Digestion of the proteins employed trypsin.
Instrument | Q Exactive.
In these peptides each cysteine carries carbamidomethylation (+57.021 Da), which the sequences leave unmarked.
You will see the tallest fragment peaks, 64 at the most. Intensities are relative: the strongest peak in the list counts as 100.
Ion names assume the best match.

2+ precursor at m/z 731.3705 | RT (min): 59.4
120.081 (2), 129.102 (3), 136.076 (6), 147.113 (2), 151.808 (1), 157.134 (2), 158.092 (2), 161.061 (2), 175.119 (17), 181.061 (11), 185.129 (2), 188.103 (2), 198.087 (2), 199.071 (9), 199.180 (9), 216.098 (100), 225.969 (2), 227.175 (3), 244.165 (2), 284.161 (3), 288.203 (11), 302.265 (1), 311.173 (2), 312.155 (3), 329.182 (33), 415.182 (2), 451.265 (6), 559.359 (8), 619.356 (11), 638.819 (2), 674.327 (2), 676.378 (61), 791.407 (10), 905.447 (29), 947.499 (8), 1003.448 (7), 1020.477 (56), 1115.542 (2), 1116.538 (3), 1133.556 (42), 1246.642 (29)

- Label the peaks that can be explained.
  m/z 136.076: Imm-Y
m/z 158.092: y1-NH3
m/z 175.119: y1
m/z 188.103: a2
m/z 198.087: b2-H2O
m/z 199.071: b2-NH3
m/z 199.180: int. LL-CO
m/z 216.098: b2
m/z 227.175: int. LL
m/z 288.203: y2
m/z 311.173: b3-H2O
m/z 312.155: b3-NH3
m/z 329.182: b3
m/z 451.265: y3
m/z 619.356: y5
m/z 676.378: y6
m/z 791.407: y7
m/z 905.447: y8
m/z 1003.448: y9-NH3
m/z 1020.477: y9
m/z 1115.542: y10-H2O
m/z 1116.538: y10-NH3
m/z 1133.556: y10
m/z 1246.642: y11

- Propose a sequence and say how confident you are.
  SQLLDNDGPAYIR
Chance of being right: 0.99
Not ruled out: none

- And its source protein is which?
  V-type proton ATPase subunit H (LOC101264594, A0A3Q7J3B7), residues 49 to 61.

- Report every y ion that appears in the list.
  y1, y2, y3, y5, y6, y7, y8, y9, y10 and y11.